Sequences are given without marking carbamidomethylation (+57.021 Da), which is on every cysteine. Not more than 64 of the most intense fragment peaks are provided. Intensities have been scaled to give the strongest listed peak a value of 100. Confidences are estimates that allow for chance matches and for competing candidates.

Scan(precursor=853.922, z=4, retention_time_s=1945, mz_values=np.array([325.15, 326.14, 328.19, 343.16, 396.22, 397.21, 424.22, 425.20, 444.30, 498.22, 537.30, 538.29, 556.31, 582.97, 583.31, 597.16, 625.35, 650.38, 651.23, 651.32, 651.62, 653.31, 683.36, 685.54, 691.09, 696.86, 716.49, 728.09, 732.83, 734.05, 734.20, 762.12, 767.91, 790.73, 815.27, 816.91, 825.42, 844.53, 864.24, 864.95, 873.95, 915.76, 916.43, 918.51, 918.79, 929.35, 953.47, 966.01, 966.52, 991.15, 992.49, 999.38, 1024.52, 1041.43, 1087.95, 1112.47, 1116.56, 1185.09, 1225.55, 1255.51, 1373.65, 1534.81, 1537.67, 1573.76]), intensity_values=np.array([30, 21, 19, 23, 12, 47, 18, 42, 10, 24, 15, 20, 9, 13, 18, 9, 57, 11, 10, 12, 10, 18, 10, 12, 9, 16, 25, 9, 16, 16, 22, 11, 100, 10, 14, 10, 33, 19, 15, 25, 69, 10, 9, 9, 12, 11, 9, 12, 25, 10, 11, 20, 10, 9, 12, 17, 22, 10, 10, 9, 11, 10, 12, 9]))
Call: QVDVLIDTCHGEDALPN(deam)GLDVTFEVTELRR
ID confidence: probable
Mods: deamidation on N17; Theoretical neutral mass: 3411.6616 Da; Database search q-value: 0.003; Source protein: Sorting and assembly machinery component 50 homolog (Samm50, Q8BGH2); Residues: 98-127; Order taken from the database: Q1-D3, D7-C9, G11-D13, A14-L15, G18-D20, V21-E27, L28-R30
Marked peaks:
b3-H2O: 325.15
b3-NH3: 326.14
DVL internal: 328.19
b3: 343.16
DALP internal: 397.21
b4-H2O: 424.22
b4-NH3: 425.20
y3: 444.30
PN(deam)GLD internal: 498.22
b5-H2O: 537.30
b5-NH3: 538.29
y4-NH3: 556.31
y15 3+: 582.97
y15 3+ isotope: 583.31
y10 2+: 625.35
b6-H2O: 650.38
b13-H2O 2+: 732.83
y13 2+: 767.91
y14-NH3 2+: 816.91
y14 2+: 825.42
y15-H2O 2+: 864.95
y15 2+: 873.95
y24 3+: 915.76
y25 3+: 953.47
y17 2+: 966.01
y17 2+ isotope: 966.52
y26 3+: 991.15
y20 2+: 1116.56
y21 2+: 1185.09
y13: 1534.81

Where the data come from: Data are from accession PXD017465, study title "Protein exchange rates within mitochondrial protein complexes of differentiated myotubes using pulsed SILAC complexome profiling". Sample from Mus musculus. Conditions of this sample: strain: C2C12; material: differentiated myotubes, mitochondrial fraction; treatment: pulsed SILAC heavy arginine and lysine; time: 7 hours labelling. Digestion enzyme: trypsin. How were the spectra acquired? On Q Exactive, using HCD.